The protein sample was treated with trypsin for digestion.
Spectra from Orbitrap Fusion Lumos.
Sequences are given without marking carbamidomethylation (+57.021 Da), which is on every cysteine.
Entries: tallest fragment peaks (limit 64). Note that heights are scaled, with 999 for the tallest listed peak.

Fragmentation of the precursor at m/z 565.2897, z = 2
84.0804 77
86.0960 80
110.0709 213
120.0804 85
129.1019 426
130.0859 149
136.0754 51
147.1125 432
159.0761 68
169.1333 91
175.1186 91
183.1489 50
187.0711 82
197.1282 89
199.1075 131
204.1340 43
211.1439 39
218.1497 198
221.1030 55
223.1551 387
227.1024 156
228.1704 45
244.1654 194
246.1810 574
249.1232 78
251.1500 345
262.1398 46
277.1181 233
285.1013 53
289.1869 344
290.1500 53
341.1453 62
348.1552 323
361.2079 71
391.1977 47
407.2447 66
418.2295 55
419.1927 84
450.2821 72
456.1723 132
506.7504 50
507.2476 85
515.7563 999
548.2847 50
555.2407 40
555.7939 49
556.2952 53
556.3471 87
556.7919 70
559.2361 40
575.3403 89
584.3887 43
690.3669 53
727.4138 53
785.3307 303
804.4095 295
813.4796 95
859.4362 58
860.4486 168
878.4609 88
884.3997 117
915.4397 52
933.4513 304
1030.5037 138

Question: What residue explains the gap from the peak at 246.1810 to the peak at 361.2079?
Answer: The gap equals 115.0269 and corresponds to aspartate (D), which has a residue mass of 115.0269.

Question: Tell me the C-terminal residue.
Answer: Lysine, i.e. K.

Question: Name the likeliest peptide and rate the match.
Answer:
- VPENDTLDVK: very high, 99%

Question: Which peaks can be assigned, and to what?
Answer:
84.0804: imm K-17
86.0960: imm L/I
129.1019: y1-18
130.0859: y1-17
147.1125: y1
169.1333: a2
197.1282: b2
199.1075: PE-28 internal
227.1024: PE internal
228.1704: y2-18
246.1810: y2
341.1453: PEN internal
361.2079: y3
456.1723: PEND internal
506.7504: y9-18^2
507.2476: y9-17^2
515.7563: y9^2
555.2407: b5
575.3403: y5
690.3669: y6
804.4095: y7
884.3997: b8
915.4397: y8-18
933.4513: y8
1030.5037: y9